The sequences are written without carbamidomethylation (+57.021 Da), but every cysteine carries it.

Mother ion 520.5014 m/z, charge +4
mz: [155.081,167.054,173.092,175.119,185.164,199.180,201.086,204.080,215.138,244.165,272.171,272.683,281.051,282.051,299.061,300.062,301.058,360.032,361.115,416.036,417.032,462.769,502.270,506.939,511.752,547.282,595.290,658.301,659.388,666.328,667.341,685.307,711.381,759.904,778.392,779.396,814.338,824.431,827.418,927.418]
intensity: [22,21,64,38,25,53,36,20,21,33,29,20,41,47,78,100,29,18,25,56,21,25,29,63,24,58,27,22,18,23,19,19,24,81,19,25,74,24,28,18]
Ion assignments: 175.119 = y1+ +R; 272.683 = y5++; 659.388 = y6+ +D; 462.769 = y9++ +PPA; 711.381 = y13++; 759.904 = y14++ +P; 506.939 = y14+++; 824.431 = y15++ +E; 201.086 = b2+ +AE; 361.115 = b3+ +C; 173.092 = a2+
Shortlist: {"AECAEPPRDEPPADGALKR": "99%"}
Mods: only the fixed ones | Molecular formula: C86H139N27O31S | Calculated mass: 2077.9851 Da | Precursor error: -4.1 ppm | Measured neutral mass: 2077.976 Da

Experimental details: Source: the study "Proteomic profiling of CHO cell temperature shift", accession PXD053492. Sample: Cricetulus griseus. Experimental condition: strain: CHO-K1 (monoclonal antibody producing); material: cells; medium: SFM-II; treatment: temperature shift to 31 °C. The digestion used trypsin. Peptides were fragmented with HCD and the spectra were recorded on Orbitrap Eclipse.